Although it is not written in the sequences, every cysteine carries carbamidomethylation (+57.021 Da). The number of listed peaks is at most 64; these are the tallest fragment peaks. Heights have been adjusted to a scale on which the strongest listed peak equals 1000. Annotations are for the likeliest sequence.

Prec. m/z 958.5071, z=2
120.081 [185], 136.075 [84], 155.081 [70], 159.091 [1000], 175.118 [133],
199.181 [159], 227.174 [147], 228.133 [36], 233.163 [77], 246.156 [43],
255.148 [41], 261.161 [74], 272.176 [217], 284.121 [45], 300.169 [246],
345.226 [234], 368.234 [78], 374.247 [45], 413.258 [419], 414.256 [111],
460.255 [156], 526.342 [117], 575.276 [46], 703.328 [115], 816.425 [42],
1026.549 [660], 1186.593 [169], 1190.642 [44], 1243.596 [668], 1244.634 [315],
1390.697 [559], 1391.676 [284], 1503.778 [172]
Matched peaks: imm. W 159.091, y11+ 1243.596, y9+ 1026.549, y12+ 1390.697, b3+ 413.258, y3+ 345.226, imm. F 120.081, y13+ 1503.778, y10+ 1186.593, a2+ 199.181, y4+ 460.255, b2+ 227.174, y1+ 175.118, b4+ 526.342, y6+ 703.328, internal LF-CO 233.163, internal LF 261.161, y5+ 575.276, y2+ 246.156, y7+ 816.425
Likeliest peptide: LLWLFGCPLLQDDVAR [0.99]
Elemental formula: C89H138N22O23S; Precursor error: -1.5 ppm; Matched intensity: 76%; Precursor neutral mass: 1915.000 Da; Residues whose order the peaks leave open: P8-L9

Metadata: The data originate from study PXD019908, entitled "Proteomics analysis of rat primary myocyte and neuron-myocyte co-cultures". Species: Rattus norvegicus. The study asks how sympathetic neurons affect cardiomyocyte network dynamics and conduction, using neonatal rat cardiomyocyte monocultures and sympathetic stellate neuron–cardiomyocyte co-cultures. Label-free proteomics compared co-cultures with myocyte monocultures. Only the co-culture runs are in this set. Sample details: material: neonatal cardiomyocyte and sympathetic neuron co-culture cells; treatment: co-culture with sympathetic stellate neurons. The protein sample was treated with trypsin for digestion. The measurements were made on Q Exactive.